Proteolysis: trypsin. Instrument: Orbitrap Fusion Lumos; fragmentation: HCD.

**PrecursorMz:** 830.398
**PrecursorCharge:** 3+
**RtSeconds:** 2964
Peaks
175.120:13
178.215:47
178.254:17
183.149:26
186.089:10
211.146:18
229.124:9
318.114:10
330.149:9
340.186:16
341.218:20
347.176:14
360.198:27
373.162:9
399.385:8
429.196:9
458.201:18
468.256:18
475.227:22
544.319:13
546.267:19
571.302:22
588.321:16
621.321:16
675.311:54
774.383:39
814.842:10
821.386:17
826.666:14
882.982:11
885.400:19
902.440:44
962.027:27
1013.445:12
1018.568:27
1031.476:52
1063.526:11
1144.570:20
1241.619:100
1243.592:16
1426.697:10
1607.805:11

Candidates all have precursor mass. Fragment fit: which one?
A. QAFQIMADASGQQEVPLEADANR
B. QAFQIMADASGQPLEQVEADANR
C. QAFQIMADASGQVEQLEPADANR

The answer is B.

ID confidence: confident
Labelled peaks:
y1 175.120
internal PL-CO 183.149
internal GQ 186.089
internal PL 211.146
internal MAD 318.114
b3-NH3 330.149
b3 347.176
y3 360.198
b4-NH3 458.201
b4 475.227
y5 546.267
b5-NH3 571.302
b5 588.321
y11 2+ 621.321
y6 675.311
y7 774.383
y8-NH3 885.400
y8 902.440
y9 1031.476
y10 1144.570
y11 1241.619
y13 1426.697